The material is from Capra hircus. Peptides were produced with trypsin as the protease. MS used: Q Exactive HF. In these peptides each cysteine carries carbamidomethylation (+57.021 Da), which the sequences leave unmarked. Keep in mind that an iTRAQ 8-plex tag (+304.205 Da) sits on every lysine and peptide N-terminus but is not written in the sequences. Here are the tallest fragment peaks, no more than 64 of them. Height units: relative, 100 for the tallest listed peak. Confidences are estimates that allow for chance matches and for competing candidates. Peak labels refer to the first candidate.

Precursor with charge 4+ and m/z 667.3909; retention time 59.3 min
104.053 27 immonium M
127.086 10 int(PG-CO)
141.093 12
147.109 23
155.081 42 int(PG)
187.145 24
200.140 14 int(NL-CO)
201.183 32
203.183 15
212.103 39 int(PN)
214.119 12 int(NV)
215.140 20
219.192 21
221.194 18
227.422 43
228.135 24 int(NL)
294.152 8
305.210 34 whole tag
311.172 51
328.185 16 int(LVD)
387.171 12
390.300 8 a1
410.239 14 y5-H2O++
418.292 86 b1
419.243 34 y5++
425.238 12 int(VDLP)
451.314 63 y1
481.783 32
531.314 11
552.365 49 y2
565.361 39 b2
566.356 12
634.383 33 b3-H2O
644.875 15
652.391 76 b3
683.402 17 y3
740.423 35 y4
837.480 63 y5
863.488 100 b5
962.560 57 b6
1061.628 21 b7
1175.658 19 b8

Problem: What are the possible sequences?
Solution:
* IFSPNVVNLTLVDLPGMTK 99%

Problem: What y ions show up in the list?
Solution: y1, y2, y3, y4 and y5.